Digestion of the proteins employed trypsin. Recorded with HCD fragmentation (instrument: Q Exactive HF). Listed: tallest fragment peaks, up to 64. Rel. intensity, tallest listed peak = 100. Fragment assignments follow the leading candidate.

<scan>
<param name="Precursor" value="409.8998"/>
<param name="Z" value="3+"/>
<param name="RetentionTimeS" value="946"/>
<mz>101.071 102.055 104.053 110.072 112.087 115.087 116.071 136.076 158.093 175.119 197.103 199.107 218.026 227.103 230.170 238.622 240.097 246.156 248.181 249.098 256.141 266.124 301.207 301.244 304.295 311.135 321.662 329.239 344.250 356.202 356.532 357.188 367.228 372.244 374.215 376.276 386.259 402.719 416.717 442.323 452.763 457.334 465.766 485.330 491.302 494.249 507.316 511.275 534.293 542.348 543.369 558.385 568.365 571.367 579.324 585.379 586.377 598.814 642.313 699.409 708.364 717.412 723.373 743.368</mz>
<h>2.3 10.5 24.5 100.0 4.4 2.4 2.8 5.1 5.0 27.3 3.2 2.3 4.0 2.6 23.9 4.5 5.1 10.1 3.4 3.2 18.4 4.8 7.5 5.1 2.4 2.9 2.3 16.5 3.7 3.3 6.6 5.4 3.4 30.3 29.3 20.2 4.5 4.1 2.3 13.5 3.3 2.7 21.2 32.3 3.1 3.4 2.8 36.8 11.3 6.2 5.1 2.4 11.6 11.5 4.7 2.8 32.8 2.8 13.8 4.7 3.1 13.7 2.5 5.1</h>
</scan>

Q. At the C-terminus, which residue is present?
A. R (arginine).

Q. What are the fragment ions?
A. 101.071 is imm(Q); 104.053 is imm(M); 110.072 is imm(H); 112.087 is imm(R-NH3); 158.093 is y1-NH3; 175.119 is y1; 230.170 is tag ion; 246.156 is y2; 256.141 is y4(2+); 266.124 is internal-HQ; 301.207 is b1; 321.662 is y5(2+); 344.250 is a2; 356.202 is y3-H2O; 357.188 is y3-NH3; 372.244 is b2; 374.215 is y3; 457.334 is a3; 485.330 is b3; 494.249 is y4-NH3; 511.275 is y4; 558.385 is a4; 568.365 is b4-H2O; 586.377 is b4; 642.313 is y5; 699.409 is b5-H2O; 717.412 is b5; 743.368 is y6

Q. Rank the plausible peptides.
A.
- [+229.1629]-AALTMHQAR: 99%

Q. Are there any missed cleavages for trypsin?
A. No missed sites.

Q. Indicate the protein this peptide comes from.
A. RUS family member 1 (Rusf1, Q499P8), residues 210 to 218.

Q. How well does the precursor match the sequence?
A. The calculated m/z equals 409.8992; accordingly, the error equals +1.5 ppm.